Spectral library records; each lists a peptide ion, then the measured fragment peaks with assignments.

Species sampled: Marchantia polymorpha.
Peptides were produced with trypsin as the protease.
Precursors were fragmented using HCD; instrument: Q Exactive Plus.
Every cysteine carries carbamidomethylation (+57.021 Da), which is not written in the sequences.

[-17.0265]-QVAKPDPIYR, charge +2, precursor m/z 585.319
[102.055,25];[104.071,18];[110.071,15];[118.604,16];[120.081,45];
[129.066,16];[129.102,1000];[130.086,20];[136.075,119] = immonium Y;[143.118,182];
[143.128,18];[147.113,33];[158.092,19] = y1-NH3;[159.076,23];[167.081,16];
[170.957,14];[171.113,49];[175.119,112] = y1;[183.113,30] = a2;[184.109,14];
[187.071,24];[195.076,31];[200.139,340];[213.088,17];[215.138,17];
[217.081,20];[219.149,25];[259.074,20];[272.172,20];[316.097,46];
[321.155,22] = y2-NH3;[338.182,16] = y2;[373.118,14];[379.208,57];[401.186,35];
[444.751,70] = y7++;[490.192,17];[490.692,64];[494.239,21];[540.259,22];
[544.750,85];[548.318,713] = y4;[553.262,24];[565.276,38];[570.761,21];
[575.745,40];[576.748,109];[622.319,135] = b6;[627.315,15];[663.345,31] = y5;
[666.348,34];[698.383,25];[706.274,23];[725.300,125];[760.397,753] = y6;
[797.450,35];[835.320,35];[880.458,18];[895.409,106];[923.419,25];
[980.373,21];[997.389,22];[998.381,142];[1068.306,16]
How sure: 99%

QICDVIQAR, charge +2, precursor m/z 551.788
[101.072,56] = a1;[104.053,19];[116.017,25];[120.081,30];[129.066,103];
[129.102,47];[133.043,314] = immonium C(cam);[136.075,21];[147.113,34];[169.133,33];
[175.118,147] = y1;[183.077,18];[185.056,28];[187.107,24];[196.144,347];
[196.162,19];[197.128,328];[214.155,534] = a2;[224.139,174] = b2-H2O;[225.123,108] = b2-NH3;
[230.058,22];[242.149,135] = b2;[246.156,148] = y2;[248.070,27] = int. CD-CO;[276.064,194] = int. CD;
[294.146,27];[308.196,26];[340.163,28];[347.138,27];[356.172,21];
[357.188,38] = y3-NH3;[374.214,300] = y3;[375.131,90] = int. CDV;[384.171,44] = b3-H2O;[385.152,112] = b3-NH3;
[409.170,93];[422.209,19] = y7-H2O++;[431.215,94] = y7++;[470.269,28] = y4-NH3;[487.227,25];
[487.298,506] = y4;[491.260,19];[497.279,21];[499.197,59] = b4-H2O;[500.180,221] = b4-NH3;
[533.776,29];[542.781,1000] = precursor-H2O++;[571.256,40];[586.366,377] = y5;[587.280,34];
[598.264,43] = b5-H2O;[599.248,31] = b5-NH3;[684.367,25] = y6-NH3;[701.392,490] = y6;[711.351,30] = b6-H2O;
[773.431,19];[785.359,19];[839.408,20] = b7-H2O;[843.418,24] = y7-H2O;[844.398,37] = y7-NH3;
[861.253,34];[861.423,991] = y7;[885.415,19];[974.515,70] = y8
How sure: 99%

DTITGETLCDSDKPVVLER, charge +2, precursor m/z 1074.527
[101.106,61] = immonium K;[119.383,88];[119.393,425];[119.439,84];[119.448,202];
[140.965,54];[175.118,354] = y1;[189.086,53] = a2;[215.139,130] = int. TI;[217.081,123] = b2;
[288.118,116] = int. TGE;[304.162,142] = y2;[312.154,241] = b3-H2O;[330.165,171] = b3;[371.157,54];
[389.166,79] = int. TGET;[413.202,79] = b4-H2O;[417.244,376] = y3;[431.211,271] = b4;[452.214,75];
[470.223,74] = b5-H2O;[488.236,60] = b5;[516.313,220] = y4;[589.282,70] = a6;[599.266,142] = b6-H2O;
[606.218,55];[617.279,146] = b6;[682.302,69];[700.310,195] = b7-H2O;[712.433,1000] = y6;
[715.869,118] = y12++;[718.326,182] = b7;[766.388,424] = y13++;[795.387,85];[813.397,155] = b8-H2O;
[830.913,98] = y14++;[840.528,676] = y7;[850.415,54] = y15-H2O++;[859.420,484] = y15++;[900.939,61] = y16-H2O++;
[909.944,895] = y16++;[955.550,123] = y8;[966.487,319] = y17++;[973.428,62] = b9-H2O;[1006.431,54];
[1017.009,376] = y18++;[1042.589,460] = y9;[1056.512,87];[1065.517,558] = precursor-H2O++;[1106.465,90] = b10;
[1157.611,342] = y10;[1193.511,67] = b11;[1308.510,78] = b12;[1317.641,846] = y11;[1430.724,502] = y12;
[1531.773,443] = y13;[1604.751,57];[1621.892,54];[1660.820,64] = y14;[1717.839,298] = y15;
[1731.794,66] = b16;[1818.896,190] = y16;[1819.876,65];[1973.910,97] = b18
How sure: 99%

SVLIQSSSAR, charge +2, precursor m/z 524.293
[101.071,58] = immonium Q;[102.055,48];[104.071,38];[110.072,36];[120.081,58];
[122.081,79];[127.087,24];[129.102,103];[130.086,30];[136.076,75];
[143.118,22];[147.113,54];[159.113,656] = a2;[175.119,115] = y1;[185.165,95] = int. VL-CO;
[187.090,22];[187.107,697] = b2;[187.143,26];[199.180,278] = int. LI-CO;[200.140,19];
[213.086,18];[213.159,39] = int. VL;[215.138,33];[225.123,20];[227.175,112] = int. LI;
[240.134,17];[242.150,52] = int. IQ;[246.155,31] = y2;[255.170,78];[275.048,20];
[300.191,535] = b3;[309.153,91] = y6-H2O++;[310.176,111];[318.159,55] = y6++;[333.188,41] = y3;
[355.233,29] = int. LIQ;[361.219,27];[374.702,52] = y7++;[385.280,28] = a4;[413.275,32] = b4;
[420.219,100] = y4;[424.192,32];[431.242,20] = y8++;[451.186,19];[484.211,20];
[490.260,26];[493.217,50];[502.220,18];[506.225,62];[507.252,448] = y5;
[515.227,91];[571.273,20];[573.337,57];[617.298,83] = y6-H2O;[618.282,120] = y6-NH3;
[619.312,34];[635.310,1000] = y6;[674.377,27];[715.349,24];[748.393,537] = y7;
[773.449,33];[820.402,20];[861.478,449] = y8;[926.444,42]
How sure: 99%